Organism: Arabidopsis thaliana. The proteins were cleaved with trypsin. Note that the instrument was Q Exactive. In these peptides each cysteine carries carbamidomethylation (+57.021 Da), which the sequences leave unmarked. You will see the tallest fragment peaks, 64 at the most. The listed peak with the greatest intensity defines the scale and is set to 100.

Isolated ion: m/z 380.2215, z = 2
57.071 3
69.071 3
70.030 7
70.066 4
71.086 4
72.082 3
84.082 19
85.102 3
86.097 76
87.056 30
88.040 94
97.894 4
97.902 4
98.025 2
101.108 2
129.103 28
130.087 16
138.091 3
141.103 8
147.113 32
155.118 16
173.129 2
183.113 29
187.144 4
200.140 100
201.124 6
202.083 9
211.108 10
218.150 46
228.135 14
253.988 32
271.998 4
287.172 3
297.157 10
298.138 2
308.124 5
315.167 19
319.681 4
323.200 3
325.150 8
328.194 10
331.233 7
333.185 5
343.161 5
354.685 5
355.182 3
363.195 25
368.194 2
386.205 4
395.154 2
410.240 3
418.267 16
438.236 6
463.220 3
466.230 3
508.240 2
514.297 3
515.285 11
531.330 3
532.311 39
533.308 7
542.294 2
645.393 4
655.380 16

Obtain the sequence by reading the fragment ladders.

The 2+ precursor ion, m/z 380.2215, has neutral mass 758.428 Da.

y series, read from the C-terminus, beginning at water plus a proton (19.018):
y1 147.113: +128.095 = K
y2 218.150: +71.037 = A
y3 331.233: +113.083 = L/I
y4 418.267: +87.034 = S
y5 532.311: +114.044 = N
y6 645.393: +113.082 = L/I
Between the last y ion and the whole peptide (MH+): 114.04 = N

In the b series, reading runs from the N-terminus and begins at a proton (1.007):
b2 228.135: +227.128 = possibly A + R, or L/I + N, or Q + V (order not shown)
b? 542.294: +314.159 = possibly K + W (order not shown)
Subtracting water and the last b ion from MH+: 199.13 = possibly A + K (order not shown)

The match is NLNSIAK (calculated mass 758.429 Da). Note that the steps do not separate L from I.

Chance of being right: 99%
Fragment assignments: 84.082 -> Imm-K-NH3, 86.097 -> Imm-L/I, 87.056 -> a1, 101.108 -> Imm-K, 129.103 -> y1-H2O, 130.087 -> y1-NH3, 147.113 -> y1, 200.140 -> a2, 201.124 -> y2-NH3, 202.083 -> NS internal, 211.108 -> b2-NH3, 218.150 -> y2, 228.135 -> b2, 297.157 -> LNS-H2O internal, 315.167 -> LNS internal, 323.200 -> y6++, 325.150 -> b3-NH3, 331.233 -> y3, 386.205 -> NSIA internal, 418.267 -> y4, 514.297 -> y5-H2O, 515.285 -> y5-NH3, 532.311 -> y5, 542.294 -> b5, 645.393 -> y6